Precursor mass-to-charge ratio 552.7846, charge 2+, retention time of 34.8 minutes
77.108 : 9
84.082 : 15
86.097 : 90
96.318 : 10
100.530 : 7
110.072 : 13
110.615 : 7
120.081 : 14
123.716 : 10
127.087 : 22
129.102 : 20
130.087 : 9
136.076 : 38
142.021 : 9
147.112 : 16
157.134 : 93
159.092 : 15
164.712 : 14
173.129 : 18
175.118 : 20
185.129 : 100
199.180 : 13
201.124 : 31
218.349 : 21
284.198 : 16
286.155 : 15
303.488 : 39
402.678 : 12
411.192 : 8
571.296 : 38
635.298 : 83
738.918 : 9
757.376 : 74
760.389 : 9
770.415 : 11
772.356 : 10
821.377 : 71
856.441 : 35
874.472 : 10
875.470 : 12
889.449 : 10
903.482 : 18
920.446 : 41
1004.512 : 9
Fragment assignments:
* 175.118 = y1+ +R
* 635.298 = y5+
* 821.377 = y6+ +W
* 411.192 = y6++
* 920.446 = y7+ +V
* 185.129 = b2+ +AI
* 284.198 = b3+ +V
* 286.155 = y2-NH3+
* 571.296 = y5-CH4SO+
* 757.376 = y6-CH4SO+
* 402.678 = y6-NH3++
* 856.441 = y7-CH4SO+
* 157.134 = a2+
* 86.097 = imm(L/I)
* 159.092 = imm(W)
Candidate peptides: {"AIVWGM(+15.99)QQR": "98%"}
Modifications: oxidation on M6
Theoretical neutral mass: 1103.5546 Da
Precursor mass error: +0.0 ppm
Share of listed intensity explained: 62%
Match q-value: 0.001
Order taken from the database: A1-I2, G5-Q8

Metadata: The sample was prepared from Drosophila melanogaster. Conditions of this sample: material: cultured cells; medium: Schneider's Drosophila medium; time: 48 h. The proteins underwent trypsin digestion. For these measurements the instrument was Q Exactive HF and fragmentation was done by HCD.